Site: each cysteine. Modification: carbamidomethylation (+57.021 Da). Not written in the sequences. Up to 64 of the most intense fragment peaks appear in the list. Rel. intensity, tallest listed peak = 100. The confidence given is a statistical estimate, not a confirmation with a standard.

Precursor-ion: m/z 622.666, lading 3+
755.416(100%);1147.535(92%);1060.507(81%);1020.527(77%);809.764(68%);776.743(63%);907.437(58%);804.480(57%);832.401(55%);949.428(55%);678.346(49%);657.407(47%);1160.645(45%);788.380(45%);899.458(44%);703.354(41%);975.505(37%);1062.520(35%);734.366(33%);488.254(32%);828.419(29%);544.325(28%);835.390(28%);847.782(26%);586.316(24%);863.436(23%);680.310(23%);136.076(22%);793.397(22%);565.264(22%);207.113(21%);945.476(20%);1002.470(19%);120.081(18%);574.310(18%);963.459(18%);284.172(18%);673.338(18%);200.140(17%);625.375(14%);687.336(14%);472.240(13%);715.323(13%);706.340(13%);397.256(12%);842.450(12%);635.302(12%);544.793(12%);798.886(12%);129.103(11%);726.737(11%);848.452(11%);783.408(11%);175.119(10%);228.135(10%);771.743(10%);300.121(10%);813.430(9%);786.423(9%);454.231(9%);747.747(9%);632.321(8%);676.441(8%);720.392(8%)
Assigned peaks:
284.172,y2+ +HK
397.256,y3+ +L
544.325,y4+ +F
657.407,y5+ +L
804.480,y6+ +F
1160.645,y9+ +ENL
706.340,b6+
835.390,b7+ +E
949.428,b8+ +N
1062.520,b9+ +L
129.103,y1-H2O+
783.408,b13-NH3++
207.113,a2+
678.346,a6+
472.240,internal DEKV
120.081,Imm-F
136.076,Imm-Y
Hits:
* AYDEKVENLFLFLHK [99%]
Chemical formula: C89H132N20O24 | Calculated mass: 1864.9723 Da | Bonds covered: 8 of 14 | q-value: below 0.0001 | From protein: Guanylate binding protein, putative (BN1205_106310, B6KR20) | Position in protein: 819-833 | Order not fixed by the main ion series: A1-V6, H14-K15

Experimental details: The study's record names Homo sapiens and Toxoplasma gondii RH. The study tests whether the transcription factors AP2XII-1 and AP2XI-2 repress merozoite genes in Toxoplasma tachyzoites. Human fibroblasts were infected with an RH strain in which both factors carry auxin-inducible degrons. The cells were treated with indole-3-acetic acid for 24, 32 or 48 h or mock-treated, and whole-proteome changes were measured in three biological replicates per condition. Sample conditions: strain: RH AP2XII-1 mAID / AP2XI-2 mAID; material: infected human foreskin fibroblast cells; genotype: AP2XII-1 and AP2XI-2 conditional double knockdown (auxin-inducible degron); treatment: indole-3-acetic acid (AP2 depletion); time: 48 h; medium: DMEM with 10% fetal bovine serum. The proteins had been digested by trypsin. Spectra were acquired on Q Exactive HF.